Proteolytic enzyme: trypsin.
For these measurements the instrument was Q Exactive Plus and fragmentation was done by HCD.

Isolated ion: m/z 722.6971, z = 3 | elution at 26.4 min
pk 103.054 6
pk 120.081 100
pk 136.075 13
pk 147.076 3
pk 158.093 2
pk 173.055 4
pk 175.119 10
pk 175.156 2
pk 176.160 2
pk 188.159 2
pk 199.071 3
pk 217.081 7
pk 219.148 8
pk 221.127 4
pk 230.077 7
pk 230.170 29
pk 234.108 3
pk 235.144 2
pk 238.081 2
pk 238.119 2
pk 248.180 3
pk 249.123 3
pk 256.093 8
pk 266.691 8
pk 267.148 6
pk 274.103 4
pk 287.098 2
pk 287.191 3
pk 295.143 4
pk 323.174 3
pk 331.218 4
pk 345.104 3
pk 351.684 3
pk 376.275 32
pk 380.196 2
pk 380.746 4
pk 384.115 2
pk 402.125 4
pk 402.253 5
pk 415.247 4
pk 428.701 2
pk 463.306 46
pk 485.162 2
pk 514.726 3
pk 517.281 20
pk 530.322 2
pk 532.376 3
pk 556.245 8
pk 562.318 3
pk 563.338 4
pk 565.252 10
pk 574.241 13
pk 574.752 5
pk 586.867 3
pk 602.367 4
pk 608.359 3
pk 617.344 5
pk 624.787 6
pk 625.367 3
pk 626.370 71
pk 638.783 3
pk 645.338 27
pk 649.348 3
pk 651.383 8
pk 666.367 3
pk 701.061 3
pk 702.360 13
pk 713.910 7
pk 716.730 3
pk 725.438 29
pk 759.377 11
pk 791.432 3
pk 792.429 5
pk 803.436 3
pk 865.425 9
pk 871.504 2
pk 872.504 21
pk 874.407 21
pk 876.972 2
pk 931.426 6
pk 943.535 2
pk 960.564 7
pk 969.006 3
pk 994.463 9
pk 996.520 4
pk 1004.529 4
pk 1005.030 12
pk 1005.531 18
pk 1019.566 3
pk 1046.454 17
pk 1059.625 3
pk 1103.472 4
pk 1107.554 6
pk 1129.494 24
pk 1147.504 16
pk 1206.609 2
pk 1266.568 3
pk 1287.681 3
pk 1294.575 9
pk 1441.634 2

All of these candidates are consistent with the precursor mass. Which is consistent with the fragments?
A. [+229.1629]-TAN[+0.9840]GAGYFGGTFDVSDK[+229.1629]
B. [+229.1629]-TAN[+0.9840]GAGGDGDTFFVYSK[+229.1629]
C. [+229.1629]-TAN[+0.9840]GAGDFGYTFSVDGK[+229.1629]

B, which is [+229.1629]-TAN[+0.9840]GAGGDGDTFFVYSK[+229.1629]. Per candidate, the matched b and y ions number 8 for A, 18 for B and 6 for C.

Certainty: high
Peak assignments: {"Imm-F": 120.081, "Imm-Y": 136.075, "internal N[+0.9840]G": 173.055, "internal DT-H2O": 199.071, "internal DT": 217.081, "internal TF-CO": 221.127, "internal GGD": 230.077, "intact tag": 230.170, "internal TF": 249.123, "internal GDT-H2O": 256.093, "internal FF-CO": 267.148, "internal GDT": 274.103, "internal GGDG": 287.098, "internal FF": 295.143, "b(1)": 331.218, "internal GDGD": 345.104, "y(1)": 376.275, "b(2)": 402.253, "y(2)": 463.306, "b(3)": 517.281, "y(3)-H2O": 608.359, "a(5)": 617.344, "y(3)": 626.370, "b(5)": 645.338, "b(6)": 702.360, "y(4)": 725.438, "b(7)": 759.377, "y(5)": 872.504, "b(8)": 874.407, "b(9)": 931.426, "y(6)": 1019.566, "b(10)": 1046.454, "b(11)-H2O": 1129.494, "b(11)": 1147.504, "a(12)": 1266.568, "b(12)": 1294.575, "b(13)": 1441.634}